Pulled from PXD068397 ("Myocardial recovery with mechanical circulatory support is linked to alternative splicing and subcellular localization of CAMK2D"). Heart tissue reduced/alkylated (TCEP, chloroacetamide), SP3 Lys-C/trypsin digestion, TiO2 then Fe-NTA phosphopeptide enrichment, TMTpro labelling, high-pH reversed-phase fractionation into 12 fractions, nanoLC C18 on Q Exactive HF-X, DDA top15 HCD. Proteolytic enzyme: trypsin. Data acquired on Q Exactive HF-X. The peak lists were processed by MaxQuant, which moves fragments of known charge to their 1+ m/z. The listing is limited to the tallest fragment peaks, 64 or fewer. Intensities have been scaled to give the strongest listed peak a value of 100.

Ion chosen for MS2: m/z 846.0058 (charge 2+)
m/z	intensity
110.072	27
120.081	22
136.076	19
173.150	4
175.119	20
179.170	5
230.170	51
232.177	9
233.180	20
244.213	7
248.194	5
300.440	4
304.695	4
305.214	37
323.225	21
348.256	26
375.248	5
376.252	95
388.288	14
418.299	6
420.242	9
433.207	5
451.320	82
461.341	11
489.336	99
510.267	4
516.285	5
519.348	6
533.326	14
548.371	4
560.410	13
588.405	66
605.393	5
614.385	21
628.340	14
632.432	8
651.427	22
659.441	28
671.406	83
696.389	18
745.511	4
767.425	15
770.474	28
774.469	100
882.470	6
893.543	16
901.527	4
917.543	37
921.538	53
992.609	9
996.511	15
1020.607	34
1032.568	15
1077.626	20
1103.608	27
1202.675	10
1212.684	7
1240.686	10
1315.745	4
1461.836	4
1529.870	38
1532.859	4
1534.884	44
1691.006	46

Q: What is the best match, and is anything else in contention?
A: [TMTpro]-ALVADFVGYK[TMTpro] (confidence 99%)

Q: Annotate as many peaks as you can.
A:
- Imm-F, 120.081
- Imm-Y, 136.076
- intact tag, 305.214
- a_1, 348.256
- b_1, 376.252
- int. VADF, 433.207
- y_1, 451.320
- a_2, 461.341
- b_2, 489.336
- a_3, 560.410
- b_3, 588.405
- y_2, 614.385
- b_4, 659.441
- y_3, 671.406
- y_4, 770.474
- b_5, 774.469
- a_6, 893.543
- y_5, 917.543
- b_6, 921.538
- a_7, 992.609
- b_7, 1020.607
- y_6, 1032.568
- b_8, 1077.626
- y_7, 1103.608
- y_8, 1202.675
- b_9, 1240.686
- precursor, 1691.006

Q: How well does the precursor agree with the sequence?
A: That is an error of +1.2 ppm, since the calculated m/z is 846.0048.

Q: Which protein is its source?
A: Bcl-2-like protein 2 (BCL2L2, Q92843), residues 12 to 21.